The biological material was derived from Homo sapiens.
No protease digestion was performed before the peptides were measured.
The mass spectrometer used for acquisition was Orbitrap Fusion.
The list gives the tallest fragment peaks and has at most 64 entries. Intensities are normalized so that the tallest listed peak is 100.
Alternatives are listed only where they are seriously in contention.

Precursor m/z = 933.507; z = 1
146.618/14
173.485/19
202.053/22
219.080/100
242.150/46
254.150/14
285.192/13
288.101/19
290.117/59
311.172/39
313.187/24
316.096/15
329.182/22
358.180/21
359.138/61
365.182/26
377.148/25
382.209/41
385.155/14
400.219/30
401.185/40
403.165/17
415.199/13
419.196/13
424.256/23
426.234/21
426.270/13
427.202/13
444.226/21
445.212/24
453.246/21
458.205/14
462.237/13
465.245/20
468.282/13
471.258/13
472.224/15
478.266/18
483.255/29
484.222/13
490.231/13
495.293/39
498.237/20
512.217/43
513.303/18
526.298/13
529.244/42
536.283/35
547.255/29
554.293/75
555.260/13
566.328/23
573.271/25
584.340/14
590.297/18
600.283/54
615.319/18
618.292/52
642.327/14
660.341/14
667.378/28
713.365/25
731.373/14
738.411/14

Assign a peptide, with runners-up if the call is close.
AM[+15.9949]ASLGALAL
Estimated confidence: confident, 99%

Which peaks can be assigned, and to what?
219.080 → b_2
242.150 → internal LGA
290.117 → b_3
313.187 → internal GALA
329.182 → internal ASLG
377.148 → b_4
419.196 → internal M[+15.9949]ASL
426.234 → b_5-CH4SO
462.237 → a_5
472.224 → b_5-H2O
483.255 → b_6-CH4SO
490.231 → b_5
529.244 → b_6-H2O
547.255 → b_6
554.293 → b_7-CH4SO
590.297 → a_7
600.283 → b_7-H2O
618.292 → b_7
667.378 → b_8-CH4SO
713.365 → b_8-H2O
731.373 → b_8
738.411 → b_9-CH4SO

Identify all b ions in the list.
b2, b3, b4, b5, b6, b7 and b8.

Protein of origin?
Translocon-associated protein subunit delta (SSR4, P51571), residues 3 to 12.

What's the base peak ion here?
m/z 219.080 corresponds to b_2, i.e. the first 2 residues (AM), charge 1+.